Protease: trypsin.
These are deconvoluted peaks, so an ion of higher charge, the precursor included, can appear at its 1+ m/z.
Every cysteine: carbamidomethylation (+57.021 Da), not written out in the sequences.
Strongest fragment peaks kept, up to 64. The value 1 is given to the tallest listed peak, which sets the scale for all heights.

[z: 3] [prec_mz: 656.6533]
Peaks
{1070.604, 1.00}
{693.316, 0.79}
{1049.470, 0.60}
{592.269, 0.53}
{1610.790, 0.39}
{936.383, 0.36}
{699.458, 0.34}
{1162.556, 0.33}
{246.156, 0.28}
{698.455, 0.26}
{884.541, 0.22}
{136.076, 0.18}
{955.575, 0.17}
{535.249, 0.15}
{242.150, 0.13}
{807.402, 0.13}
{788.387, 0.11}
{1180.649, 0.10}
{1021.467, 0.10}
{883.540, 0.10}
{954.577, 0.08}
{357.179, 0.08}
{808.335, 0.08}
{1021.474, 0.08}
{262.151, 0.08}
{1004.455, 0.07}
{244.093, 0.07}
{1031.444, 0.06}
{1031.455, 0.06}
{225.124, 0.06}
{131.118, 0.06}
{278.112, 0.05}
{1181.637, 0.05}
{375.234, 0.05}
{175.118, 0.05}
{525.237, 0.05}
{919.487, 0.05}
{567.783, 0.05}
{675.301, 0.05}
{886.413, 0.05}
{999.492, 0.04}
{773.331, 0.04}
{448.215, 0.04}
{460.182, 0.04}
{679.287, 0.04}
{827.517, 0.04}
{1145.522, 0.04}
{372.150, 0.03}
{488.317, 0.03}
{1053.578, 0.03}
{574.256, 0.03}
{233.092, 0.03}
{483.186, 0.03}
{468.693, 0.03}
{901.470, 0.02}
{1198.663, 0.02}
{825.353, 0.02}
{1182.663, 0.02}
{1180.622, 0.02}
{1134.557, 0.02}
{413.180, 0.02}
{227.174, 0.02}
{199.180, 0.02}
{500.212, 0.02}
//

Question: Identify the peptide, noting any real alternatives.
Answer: YNTYHEQLLLTGSSDAR
Est. probability: 99%

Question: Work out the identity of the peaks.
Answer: 175.118 = y1, 246.156 = y2, 448.215 = y4, 535.249 = y5, 592.269 = y6, 693.316 = y7, 919.487 = y9, 278.112 = b2, 679.287 = b5, 808.335 = b6, 936.383 = b7, 468.693 = b7++, 1049.470 = b8, 525.237 = b8++, 1162.556 = b9, 574.256 = y6-H2O, 675.301 = y7-H2O, 788.387 = y8-H2O, 901.470 = y9-H2O, 460.182 = b7-NH3++, 1031.455 = b8-H2O, 1145.522 = b9-NH3, 1021.474 = a8, 1134.557 = a9, 199.180 = internal LL-CO, 227.174 = internal LL, 242.150 = internal QL, 136.076 = Imm-Y

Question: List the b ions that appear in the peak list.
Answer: b2, b5, b6, b7, b8 and b9.

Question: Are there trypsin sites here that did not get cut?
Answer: None were missed.